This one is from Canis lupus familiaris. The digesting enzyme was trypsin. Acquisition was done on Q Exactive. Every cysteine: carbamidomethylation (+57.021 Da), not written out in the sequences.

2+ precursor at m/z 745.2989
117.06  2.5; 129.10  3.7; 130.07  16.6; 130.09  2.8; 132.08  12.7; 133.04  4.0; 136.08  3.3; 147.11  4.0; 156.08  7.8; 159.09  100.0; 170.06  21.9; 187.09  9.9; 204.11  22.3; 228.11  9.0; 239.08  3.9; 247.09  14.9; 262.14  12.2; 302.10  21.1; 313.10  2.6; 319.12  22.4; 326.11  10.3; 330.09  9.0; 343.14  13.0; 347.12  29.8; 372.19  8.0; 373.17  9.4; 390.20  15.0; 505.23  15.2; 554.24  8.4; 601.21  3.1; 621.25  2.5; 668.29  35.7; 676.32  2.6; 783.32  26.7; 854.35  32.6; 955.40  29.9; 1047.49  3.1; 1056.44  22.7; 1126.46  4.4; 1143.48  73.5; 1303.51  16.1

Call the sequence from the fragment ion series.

Precursor neutral mass is 1488.583 Da (m/z 745.2989, charge state 2+).

y ions read from the C-terminal end; the starting point is water plus a proton (19.018):
y1 147.11: +128.09 = K
y2 262.14: +115.03 = D
y3 390.20: +128.06 = Q
y4 505.23: +115.03 = D
y5 668.29: +163.06 = Y
y6 783.32: +115.03 = D
y7 854.35: +71.03 = A
y8 955.40: +101.05 = T
y9 1056.44: +101.04 = T
y10 1143.48: +87.04 = S
y11 1303.51: +160.03 = C(+57.02)
Mass difference, last y ion to MH+: 186.08 = W

Sequence matched: WCSTTADYDQDK (theoretical mass 1488.583 Da).

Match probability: 99%
Fragment annotation:
129.10 y1-H2O
130.09 y1-NH3
133.04 immonium C(cam)
136.08 immonium Y
147.11 y1
159.09 immonium W
262.14 y2
319.12 a2
347.12 b2
372.19 y3-H2O
373.17 y3-NH3
390.20 y3
505.23 y4
668.29 y5
783.32 y6
854.35 y7
955.40 y8
1056.44 y9
1126.46 y10-NH3
1143.48 y10
1303.51 y11